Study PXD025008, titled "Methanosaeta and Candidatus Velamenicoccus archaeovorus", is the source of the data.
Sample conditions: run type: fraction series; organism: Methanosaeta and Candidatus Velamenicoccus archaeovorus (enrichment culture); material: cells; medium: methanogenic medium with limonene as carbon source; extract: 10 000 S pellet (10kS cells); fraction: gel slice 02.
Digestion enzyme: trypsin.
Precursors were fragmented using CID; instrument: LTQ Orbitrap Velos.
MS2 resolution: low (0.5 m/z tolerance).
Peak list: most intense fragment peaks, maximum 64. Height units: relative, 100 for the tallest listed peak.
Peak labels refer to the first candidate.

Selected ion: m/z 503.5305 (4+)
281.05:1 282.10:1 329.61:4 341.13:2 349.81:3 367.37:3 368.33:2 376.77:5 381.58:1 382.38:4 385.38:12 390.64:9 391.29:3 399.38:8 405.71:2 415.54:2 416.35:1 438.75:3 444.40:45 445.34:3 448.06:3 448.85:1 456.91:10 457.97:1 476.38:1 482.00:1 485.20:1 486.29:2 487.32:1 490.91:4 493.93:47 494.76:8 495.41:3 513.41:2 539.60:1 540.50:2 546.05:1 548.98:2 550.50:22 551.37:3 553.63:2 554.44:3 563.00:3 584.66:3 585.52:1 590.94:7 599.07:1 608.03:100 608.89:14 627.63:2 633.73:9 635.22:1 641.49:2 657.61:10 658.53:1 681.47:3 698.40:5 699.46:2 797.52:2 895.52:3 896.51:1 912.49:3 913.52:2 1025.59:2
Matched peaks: b(6)++ at 349.81 | b(7)++ at 399.38 | y(8)++ at 444.40 | b(8)++ at 456.91 | y(9)++ at 493.93 | b(9)++ at 513.41 | y(10)++ at 550.50 | b(10)++ at 563.00 | y(11)++ at 608.03 | y(17)+++ at 633.73 | y(12)++ at 657.61 | b(6)+ at 698.40 | b(7)+ at 797.52 | b(8)+ at 912.49 | b(8)+ iso1 at 913.52
Call: IKLNDNVDIVGMRPEIGK, probability 0.99
Mods: none
Monoisotopic mass: 2010.0932 Da
Precursor error: -0.1 ppm
Backbone bonds with an ion: 6 of 17
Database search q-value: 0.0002
Order not shown by the fragments: K2-N6, G11-K18